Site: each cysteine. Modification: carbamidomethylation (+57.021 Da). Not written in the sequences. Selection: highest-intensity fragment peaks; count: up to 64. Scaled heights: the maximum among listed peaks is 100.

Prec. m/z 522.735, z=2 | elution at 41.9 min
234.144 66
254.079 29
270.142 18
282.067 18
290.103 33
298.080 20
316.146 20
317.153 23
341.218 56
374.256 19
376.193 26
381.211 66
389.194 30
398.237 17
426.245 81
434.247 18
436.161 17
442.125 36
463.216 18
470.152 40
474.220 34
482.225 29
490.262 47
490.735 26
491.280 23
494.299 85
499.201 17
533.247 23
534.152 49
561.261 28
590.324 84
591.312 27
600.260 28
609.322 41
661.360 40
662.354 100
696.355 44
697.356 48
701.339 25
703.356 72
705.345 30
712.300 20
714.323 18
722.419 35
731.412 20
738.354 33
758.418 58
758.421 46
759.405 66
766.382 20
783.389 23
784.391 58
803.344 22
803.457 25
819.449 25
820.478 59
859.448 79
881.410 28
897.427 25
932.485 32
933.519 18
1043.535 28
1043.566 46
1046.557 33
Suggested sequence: M(ox)NSSDLFSK (99%)
Modifications: oxidation on M1
Formula: C43H69N11O17S
Monoisotopic mass: 1043.4594 Da
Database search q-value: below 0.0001
Protein match: Glutamyl-tRNA(Gln) amidotransferase subunit A, mitochondrial (SPBC646.03, O94509)
Measured neutral mass: 1043.455 Da
Residues the ladder does not order: S8-K9
Peaks accounted for: {"234.144": "y(2)", "381.211": "y(3)", "490.735": "precursor-CH4SO^2+", "494.299": "y(4)", "534.152": "b(5)-NH3", "591.312": "y(5)-H2O", "600.260": "b(6)-CH4SO", "609.322": "y(5)", "696.355": "y(6)", "783.389": "y(7)", "897.427": "y(8)"}

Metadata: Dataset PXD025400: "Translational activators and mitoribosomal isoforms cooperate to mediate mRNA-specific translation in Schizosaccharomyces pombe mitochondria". Organism(s): Schizosaccharomyces pombe 927. Recorded for this sample: material: mitochondria; extract: anti-cMyc immunoprecipitate. The sample was digested using trypsin. Acquired on timsTOF Pro.